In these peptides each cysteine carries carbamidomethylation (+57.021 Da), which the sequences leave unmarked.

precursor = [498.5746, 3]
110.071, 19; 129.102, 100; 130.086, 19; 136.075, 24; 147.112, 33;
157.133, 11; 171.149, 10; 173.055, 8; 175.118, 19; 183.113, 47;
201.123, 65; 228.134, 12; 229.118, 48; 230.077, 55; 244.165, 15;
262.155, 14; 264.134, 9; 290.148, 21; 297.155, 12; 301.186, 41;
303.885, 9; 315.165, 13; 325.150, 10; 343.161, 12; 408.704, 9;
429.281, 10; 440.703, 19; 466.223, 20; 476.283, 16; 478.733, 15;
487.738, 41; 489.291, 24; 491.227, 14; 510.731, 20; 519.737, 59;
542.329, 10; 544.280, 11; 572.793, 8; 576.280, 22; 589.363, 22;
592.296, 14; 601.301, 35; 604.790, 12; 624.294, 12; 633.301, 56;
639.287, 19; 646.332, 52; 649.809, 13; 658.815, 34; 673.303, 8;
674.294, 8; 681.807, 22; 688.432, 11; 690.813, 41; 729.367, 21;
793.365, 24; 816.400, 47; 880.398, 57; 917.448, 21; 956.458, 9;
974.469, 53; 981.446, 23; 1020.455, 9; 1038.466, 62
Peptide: LN[Deamidated]GGLGTSM[Oxidation]GCKGPK
Posterior probability: 99%
Other possibilities: none
Modifications: deamidation on N2 and oxidation on M9; Elemental formula: C60H104N18O22S2; Theoretical neutral mass: 1492.7014 Da; Precursor error: +0.4 ppm; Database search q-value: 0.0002; From protein: UTP--glucose-1-phosphate uridylyltransferase (UGP2, Q16851); Location: 113-127; Precursor neutral mass: 1492.702 Da
Ions assigned:
110.071, 19 ?; 129.102, 100 y1-H2O; 130.086, 19 y1-NH3; 136.075, 24 ?; 147.112, 33 y1;
157.133, 11 ?; 171.149, 10 ?; 173.055, 8 N[Deamidated]G internal; 175.118, 19 ?; 183.113, 47 ?;
201.123, 65 a2; 228.134, 12 GGL internal; 229.118, 48 b2; 230.077, 55 N[Deamidated]GG internal; 244.165, 15 y2;
262.155, 14 ?; 264.134, 9 ?; 290.148, 21 ?; 297.155, 12 ?; 301.186, 41 y3;
303.885, 9 ?; 315.165, 13 a4; 325.150, 10 b4-H2O; 343.161, 12 b4; 408.704, 9 y8-CH4SO++;
429.281, 10 y4; 440.703, 19 y8++; 466.223, 20 ?; 476.283, 16 ?; 478.733, 15 ?;
487.738, 41 y10-CH4SO++; 489.291, 24 ?; 491.227, 14 y9++; 510.731, 20 y10-H2O++; 519.737, 59 y10++;
542.329, 10 ?; 544.280, 11 y11-CH4SO++; 572.793, 8 y12-CH4SO++; 576.280, 22 y11++; 589.363, 22 ?;
592.296, 14 ?; 601.301, 35 y13-CH4SO++; 604.790, 12 y12++; 624.294, 12 y13-H2O++; 633.301, 56 y13++;
639.287, 19 ?; 646.332, 52 y6; 649.809, 13 ?; 658.815, 34 y14-CH4SO++; 673.303, 8 ?;
674.294, 8 ?; 681.807, 22 y14-H2O++; 688.432, 11 ?; 690.813, 41 y14++; 729.367, 21 y7-CH4SO;
793.365, 24 y7; 816.400, 47 y8-CH4SO; 880.398, 57 y8; 917.448, 21 y9-CH4SO; 956.458, 9 ?;
974.469, 53 y10-CH4SO; 981.446, 23 y9; 1020.455, 9 y10-H2O; 1038.466, 62 y10

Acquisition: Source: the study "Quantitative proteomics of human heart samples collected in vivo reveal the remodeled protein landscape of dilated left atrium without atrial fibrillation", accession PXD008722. The sample is from Homo sapiens. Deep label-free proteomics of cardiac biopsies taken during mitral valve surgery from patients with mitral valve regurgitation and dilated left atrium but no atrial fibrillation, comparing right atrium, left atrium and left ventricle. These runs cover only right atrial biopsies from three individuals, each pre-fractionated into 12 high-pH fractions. Experimental condition: material: right atrium biopsy; clinical group: mitral valve regurgitation; fraction: 12. The digest was prepared with trypsin. Peptides were fragmented with HCD and the spectra were recorded on Q Exactive.